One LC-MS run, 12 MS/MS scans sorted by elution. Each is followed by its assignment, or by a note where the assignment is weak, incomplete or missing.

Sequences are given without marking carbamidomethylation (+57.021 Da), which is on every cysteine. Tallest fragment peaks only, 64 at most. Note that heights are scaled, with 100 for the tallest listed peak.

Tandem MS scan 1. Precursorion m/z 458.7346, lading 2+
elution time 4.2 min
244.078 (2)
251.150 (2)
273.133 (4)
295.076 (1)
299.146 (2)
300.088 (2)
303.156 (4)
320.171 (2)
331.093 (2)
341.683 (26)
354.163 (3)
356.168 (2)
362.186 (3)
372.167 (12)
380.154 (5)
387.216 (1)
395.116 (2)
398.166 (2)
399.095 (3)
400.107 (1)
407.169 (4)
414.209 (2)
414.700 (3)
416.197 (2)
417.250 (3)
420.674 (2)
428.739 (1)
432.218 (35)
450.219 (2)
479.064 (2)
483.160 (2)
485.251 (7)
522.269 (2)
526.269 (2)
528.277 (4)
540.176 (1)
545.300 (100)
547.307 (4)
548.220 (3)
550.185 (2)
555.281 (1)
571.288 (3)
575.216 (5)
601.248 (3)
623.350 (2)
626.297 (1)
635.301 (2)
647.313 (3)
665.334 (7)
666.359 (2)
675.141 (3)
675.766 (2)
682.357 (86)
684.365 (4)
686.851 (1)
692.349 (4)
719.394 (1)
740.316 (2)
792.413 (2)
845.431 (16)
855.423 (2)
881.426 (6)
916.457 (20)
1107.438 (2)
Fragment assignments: y3 at 432.218 | y4 at 545.300 | y5 at 682.357 | y5 2+ at 341.683 | y6 at 845.431 | b3 at 372.167 | b4 at 485.251 | y3-H2O at 414.209 | y4-NH3 at 528.277 | y5-NH3 at 665.334 | y6-NH3 2+ at 414.700 | b3-H2O at 354.163 | prec-NH3 2+ at 450.219 | prec at 916.457 | HI internal at 251.150
Candidates:
* AYHIEQR	probable, 95%
Bonds covered: 4 of 6

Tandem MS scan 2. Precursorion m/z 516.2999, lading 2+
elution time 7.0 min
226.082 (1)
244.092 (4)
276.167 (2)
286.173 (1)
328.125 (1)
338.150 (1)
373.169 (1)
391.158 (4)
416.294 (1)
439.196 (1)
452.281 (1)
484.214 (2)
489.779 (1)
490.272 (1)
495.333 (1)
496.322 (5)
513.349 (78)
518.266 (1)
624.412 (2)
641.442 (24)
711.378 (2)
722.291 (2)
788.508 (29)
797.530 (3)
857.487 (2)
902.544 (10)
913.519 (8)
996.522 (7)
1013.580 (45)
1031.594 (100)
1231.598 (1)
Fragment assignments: y3 at 416.294 | y4 at 513.349 | y5 at 641.442 | y6 at 788.508 | y7 at 902.544 | b2 at 244.092 | b3 at 391.158 | b7 at 857.487 | y4-H2O at 495.333 | y4-NH3 at 496.322 | y5-NH3 at 624.412 | b2-H2O at 226.082 | b6-H2O at 711.378 | prec at 1031.594 | FK internal at 276.167
Candidates:
* ENFKPLKR	confident, 99%
Bonds covered: 6 of 7

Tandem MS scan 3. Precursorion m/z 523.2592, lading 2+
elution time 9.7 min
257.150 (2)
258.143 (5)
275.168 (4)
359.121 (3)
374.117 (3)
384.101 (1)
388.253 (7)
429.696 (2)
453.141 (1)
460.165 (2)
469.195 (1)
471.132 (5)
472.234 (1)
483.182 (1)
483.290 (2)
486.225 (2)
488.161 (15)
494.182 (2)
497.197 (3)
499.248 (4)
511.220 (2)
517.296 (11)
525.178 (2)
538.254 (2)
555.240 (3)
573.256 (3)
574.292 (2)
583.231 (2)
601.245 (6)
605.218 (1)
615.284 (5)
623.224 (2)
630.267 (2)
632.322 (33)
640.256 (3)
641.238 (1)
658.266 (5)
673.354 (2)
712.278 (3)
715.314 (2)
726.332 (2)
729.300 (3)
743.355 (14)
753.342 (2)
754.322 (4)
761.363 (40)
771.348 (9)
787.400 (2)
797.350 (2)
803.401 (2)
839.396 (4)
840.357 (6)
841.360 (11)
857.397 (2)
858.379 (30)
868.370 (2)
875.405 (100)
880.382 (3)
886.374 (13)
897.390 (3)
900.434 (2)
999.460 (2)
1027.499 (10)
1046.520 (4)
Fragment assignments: y2 at 275.168 | y3 at 388.253 | y4 at 517.296 | y5 at 632.322 | y6 at 761.363 | y7 at 875.405 | b6 at 658.266 | b7 at 771.348 | y2-NH3 at 258.143 | y6-H2O at 743.355 | y7-H2O at 857.397 | y7-NH3 at 858.379 | y7-NH3 2+ at 429.696 | b6-H2O at 640.256 | b6-NH3 at 641.238 | b7-H2O at 753.342 | b7-NH3 at 754.322 | a6 at 630.267 | EDE internal at 374.117 | NEDE internal at 488.161
Candidates:
* GLNEDEIQK	confident, 99%
Bonds covered: 6 of 8

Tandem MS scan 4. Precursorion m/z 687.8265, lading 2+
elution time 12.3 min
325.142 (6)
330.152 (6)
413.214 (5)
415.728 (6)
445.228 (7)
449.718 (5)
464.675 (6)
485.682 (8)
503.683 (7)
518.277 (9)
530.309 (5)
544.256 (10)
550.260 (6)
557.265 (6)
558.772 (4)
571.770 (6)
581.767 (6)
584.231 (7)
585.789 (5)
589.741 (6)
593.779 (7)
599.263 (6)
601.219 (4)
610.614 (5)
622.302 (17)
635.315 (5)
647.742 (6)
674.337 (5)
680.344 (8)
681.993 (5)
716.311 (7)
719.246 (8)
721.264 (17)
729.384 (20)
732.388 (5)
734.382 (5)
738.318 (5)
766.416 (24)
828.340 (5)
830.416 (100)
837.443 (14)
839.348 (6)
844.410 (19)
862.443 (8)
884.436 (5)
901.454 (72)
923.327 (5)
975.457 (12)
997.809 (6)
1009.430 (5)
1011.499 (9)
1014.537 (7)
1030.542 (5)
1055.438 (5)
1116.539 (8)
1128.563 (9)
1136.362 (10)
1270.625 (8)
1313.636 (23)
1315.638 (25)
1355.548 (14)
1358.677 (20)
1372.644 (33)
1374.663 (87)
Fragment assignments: y4 at 518.277 | y7 at 830.416 | y8 at 901.454 | y9 at 1014.537 | y10 at 1128.563 | y11 2+ at 622.302 | y7-CH4SO at 766.416 | y8-NH3 at 884.436
Candidates:
* MN[Deamidated]NIAPQSPVM[Oxidation]R	possible, 40%
* MNN[Deamidated]IAPQSPVM[Oxidation]R	unlikely, 10%

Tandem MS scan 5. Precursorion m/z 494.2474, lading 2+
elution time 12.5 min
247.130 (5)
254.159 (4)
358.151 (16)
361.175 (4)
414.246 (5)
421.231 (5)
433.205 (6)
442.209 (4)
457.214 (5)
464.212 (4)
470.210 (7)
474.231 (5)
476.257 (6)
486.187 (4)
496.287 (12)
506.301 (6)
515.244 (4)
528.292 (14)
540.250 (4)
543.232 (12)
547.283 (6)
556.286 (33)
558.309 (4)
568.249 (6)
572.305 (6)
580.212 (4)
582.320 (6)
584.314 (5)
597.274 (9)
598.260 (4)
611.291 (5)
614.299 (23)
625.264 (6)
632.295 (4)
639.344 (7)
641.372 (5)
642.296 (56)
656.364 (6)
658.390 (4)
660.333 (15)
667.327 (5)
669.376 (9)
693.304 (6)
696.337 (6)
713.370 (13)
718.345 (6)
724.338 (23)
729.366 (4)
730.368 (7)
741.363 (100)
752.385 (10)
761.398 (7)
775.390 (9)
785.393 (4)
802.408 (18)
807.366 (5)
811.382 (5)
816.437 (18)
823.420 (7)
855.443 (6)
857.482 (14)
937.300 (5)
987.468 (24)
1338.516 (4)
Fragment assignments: y2 at 247.130 | y5 at 582.320 | y6 at 639.344 | y7 at 802.408 | b5 at 543.232 | b6 at 642.296 | b7 at 741.363 | b6-NH3 at 625.264 | b7-NH3 at 724.338 | a6 at 614.299 | a7 at 713.370 | YGH internal at 358.151
Candidates:
* GQYGHVVID	confident, 99%
Bonds covered: 6 of 8

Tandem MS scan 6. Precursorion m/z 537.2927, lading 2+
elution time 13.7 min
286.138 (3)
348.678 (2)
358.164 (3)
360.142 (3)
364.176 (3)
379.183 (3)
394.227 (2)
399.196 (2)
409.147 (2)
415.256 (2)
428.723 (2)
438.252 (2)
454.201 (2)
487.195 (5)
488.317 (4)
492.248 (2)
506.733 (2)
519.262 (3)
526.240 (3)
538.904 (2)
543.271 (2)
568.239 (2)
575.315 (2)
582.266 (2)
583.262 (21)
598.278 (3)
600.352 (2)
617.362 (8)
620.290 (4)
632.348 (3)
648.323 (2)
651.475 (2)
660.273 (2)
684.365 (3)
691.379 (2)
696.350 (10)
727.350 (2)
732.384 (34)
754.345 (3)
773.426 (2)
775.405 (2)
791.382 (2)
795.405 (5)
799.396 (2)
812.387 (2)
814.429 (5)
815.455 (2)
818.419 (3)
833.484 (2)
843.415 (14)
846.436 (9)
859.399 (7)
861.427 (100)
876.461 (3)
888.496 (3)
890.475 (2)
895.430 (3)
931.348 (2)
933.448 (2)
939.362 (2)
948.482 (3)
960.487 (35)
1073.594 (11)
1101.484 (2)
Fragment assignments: y4 at 488.317 | y5 at 617.362 | y6 at 732.384 | y7 at 861.427 | y8 at 960.487 | y7-H2O at 843.415
Candidates:
* IVEDELVTR	confident, 99%
Bonds covered: 5 of 8

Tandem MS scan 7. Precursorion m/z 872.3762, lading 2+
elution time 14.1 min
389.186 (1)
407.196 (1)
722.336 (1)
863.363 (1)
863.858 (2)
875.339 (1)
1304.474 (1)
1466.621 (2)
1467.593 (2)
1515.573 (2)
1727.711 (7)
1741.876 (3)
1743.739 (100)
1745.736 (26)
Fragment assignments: y3 at 407.196 | y6 at 722.336 | b12 at 1466.621 | y3-H2O at 389.186 | prec-H2O 2+ at 863.363 | prec-NH3 2+ at 863.858
Candidates:
* LNDVEYHESIDEMK + a sodium ion in place of a proton (+21.982 Da) (site open)	possible, 40%

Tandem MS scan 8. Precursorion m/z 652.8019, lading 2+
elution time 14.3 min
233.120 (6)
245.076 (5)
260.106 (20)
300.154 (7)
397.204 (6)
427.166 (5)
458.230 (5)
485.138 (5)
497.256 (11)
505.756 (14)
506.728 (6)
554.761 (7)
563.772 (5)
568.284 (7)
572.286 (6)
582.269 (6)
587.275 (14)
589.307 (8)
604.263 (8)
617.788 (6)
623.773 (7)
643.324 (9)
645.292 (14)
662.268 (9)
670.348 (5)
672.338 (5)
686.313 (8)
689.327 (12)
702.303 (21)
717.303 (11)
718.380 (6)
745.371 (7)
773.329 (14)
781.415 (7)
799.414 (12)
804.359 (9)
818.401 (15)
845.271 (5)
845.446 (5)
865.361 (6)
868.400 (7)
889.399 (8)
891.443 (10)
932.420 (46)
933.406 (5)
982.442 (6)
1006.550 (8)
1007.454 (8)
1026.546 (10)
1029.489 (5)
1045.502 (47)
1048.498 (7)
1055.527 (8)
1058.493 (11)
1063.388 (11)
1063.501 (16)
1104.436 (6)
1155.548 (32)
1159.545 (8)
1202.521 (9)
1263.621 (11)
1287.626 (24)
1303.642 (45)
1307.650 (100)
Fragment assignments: y8 at 932.420 | y9 at 1045.502 | b2 at 260.106 | y10-H2O at 1155.548 | b6-NH3 at 686.313
Candidates:
* MQIDSKPEELD	probable, 85%
Bonds covered: 2 of 10 | Organism: Caulobacter vibrioides

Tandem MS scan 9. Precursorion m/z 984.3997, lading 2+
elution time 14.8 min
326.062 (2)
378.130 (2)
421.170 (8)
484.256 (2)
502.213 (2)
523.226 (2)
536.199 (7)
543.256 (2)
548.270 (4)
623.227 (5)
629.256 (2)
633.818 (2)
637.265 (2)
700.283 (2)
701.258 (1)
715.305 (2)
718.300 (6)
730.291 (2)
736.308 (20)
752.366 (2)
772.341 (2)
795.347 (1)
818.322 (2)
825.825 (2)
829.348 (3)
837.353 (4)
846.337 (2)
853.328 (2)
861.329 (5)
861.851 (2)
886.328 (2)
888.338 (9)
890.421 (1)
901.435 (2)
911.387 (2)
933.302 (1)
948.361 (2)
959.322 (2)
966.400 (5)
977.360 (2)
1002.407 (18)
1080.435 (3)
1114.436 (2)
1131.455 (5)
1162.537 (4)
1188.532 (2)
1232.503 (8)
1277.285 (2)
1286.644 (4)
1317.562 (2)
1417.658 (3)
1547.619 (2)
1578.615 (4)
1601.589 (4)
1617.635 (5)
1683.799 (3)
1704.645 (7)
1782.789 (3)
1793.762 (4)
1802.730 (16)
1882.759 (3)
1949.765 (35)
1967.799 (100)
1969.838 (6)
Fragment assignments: y7 at 730.291 | y10 at 1002.407 | y11 at 1131.455 | y12 at 1232.503 | y15 at 1547.619 | b4 at 421.170 | b5 at 536.199 | b6 at 623.227 | b7 at 736.308 | b8 at 837.353 | b9 at 966.400 | b10 at 1080.435 | b17 2+ at 861.329 | y11-NH3 at 1114.436 | b7-H2O at 718.300 | b16-NH3 at 1617.635 | b17-NH3 at 1704.645 | b18-H2O at 1802.730 | prec at 1967.799
Candidates:
* ADYADSLTENGTHGSDSVE	probable, 90%
Bonds covered: 9 of 18

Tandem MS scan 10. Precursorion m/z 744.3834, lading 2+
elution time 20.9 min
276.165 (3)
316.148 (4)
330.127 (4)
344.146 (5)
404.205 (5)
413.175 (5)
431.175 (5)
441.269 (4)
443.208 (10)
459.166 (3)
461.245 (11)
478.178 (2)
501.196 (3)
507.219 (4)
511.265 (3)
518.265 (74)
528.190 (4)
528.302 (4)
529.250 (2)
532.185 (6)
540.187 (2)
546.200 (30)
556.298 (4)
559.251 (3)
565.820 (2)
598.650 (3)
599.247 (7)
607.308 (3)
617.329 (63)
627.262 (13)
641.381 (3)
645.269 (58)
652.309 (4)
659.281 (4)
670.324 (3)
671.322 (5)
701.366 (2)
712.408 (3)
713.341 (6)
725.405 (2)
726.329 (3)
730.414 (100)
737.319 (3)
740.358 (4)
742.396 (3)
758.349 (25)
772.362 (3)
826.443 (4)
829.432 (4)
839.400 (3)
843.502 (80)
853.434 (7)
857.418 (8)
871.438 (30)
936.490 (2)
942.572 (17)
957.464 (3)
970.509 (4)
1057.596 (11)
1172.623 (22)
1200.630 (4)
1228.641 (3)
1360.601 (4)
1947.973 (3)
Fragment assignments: y2 at 276.165 | y4 at 461.245 | y5 at 518.265 | y6 at 617.329 | y7 at 730.414 | y8 at 843.502 | y9 at 942.572 | y10 at 1057.596 | y11 at 1172.623 | b3 at 316.148 | b4 at 431.175 | b5 at 546.200 | b6 at 645.269 | b7 at 758.349 | b8 at 871.438 | b9 at 970.509 | y7-H2O at 712.408 | b5-H2O at 528.190 | b6-H2O at 627.262 | b8-H2O at 853.434 | DDV internal at 330.127 | DID internal at 344.146 | DVIL internal at 441.269 | IDDV internal at 443.208 | DIDD internal at 459.166
Candidates:
* SDIDDVILVGGQTR	confident, 99%
Bonds covered: 9 of 13

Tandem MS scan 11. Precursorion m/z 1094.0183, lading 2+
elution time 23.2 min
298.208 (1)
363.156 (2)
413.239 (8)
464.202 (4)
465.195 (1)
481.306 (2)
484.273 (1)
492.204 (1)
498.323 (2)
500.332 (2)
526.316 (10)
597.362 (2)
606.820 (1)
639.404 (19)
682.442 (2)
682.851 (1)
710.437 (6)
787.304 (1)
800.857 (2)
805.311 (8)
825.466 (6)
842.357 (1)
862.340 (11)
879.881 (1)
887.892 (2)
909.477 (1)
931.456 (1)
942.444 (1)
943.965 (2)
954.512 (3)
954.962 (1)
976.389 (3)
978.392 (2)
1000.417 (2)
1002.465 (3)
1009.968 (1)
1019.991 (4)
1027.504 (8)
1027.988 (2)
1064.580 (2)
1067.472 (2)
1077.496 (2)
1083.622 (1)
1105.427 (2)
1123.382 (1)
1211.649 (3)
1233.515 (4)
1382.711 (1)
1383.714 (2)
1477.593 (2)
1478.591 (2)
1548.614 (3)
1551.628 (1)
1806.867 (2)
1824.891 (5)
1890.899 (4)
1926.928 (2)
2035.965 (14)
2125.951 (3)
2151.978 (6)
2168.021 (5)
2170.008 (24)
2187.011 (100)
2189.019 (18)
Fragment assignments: y3 at 363.156 | y4 at 464.202 | y7 at 805.311 | y8 at 862.340 | y9 at 976.389 | y10 at 1105.427 | y11 at 1233.515 | y13 at 1477.593 | y14 at 1548.614 | y16 2+ at 887.892 | b3 at 298.208 | b4 at 413.239 | b5 at 526.316 | b6 at 639.404 | b7 at 710.437 | b8 at 825.466 | b9 at 954.512 | b11 at 1211.649 | b13 at 1382.711 | b17 at 1824.891 | b19 2+ at 1027.504 | y7-H2O at 787.304 | b10-H2O at 1064.580 | b13-H2O 2+ at 682.851 | b17-H2O at 1806.867 | b18-NH3 2+ at 954.962 | b19-H2O at 2035.965 | prec at 2187.011 | b13 iso1 at 1383.714 | y13 iso1 at 1478.591
Candidates:
* ALLDILADEKENGPEDTTQD	confident, 99%
Bonds covered: 14 of 19

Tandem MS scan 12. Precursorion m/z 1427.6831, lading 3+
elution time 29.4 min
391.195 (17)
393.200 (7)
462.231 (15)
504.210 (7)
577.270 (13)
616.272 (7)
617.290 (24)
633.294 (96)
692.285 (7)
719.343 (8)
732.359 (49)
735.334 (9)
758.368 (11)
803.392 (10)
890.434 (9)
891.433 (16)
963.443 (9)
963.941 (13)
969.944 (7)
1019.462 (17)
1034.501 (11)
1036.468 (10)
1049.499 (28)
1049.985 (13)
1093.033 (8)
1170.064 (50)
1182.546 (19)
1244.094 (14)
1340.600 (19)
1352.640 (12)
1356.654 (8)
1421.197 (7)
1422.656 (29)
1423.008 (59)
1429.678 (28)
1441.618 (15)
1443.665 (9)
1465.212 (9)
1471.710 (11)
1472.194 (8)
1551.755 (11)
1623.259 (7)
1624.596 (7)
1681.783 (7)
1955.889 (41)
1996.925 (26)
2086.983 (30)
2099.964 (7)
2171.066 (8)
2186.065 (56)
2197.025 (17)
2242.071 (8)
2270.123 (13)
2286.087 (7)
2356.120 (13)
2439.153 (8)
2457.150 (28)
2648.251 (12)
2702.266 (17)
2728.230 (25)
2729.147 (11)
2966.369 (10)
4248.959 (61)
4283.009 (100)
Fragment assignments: -
Candidates: not identified

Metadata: The proteins underwent trypsin digestion. The experiment used timsTOF Pro as its mass spectrometer.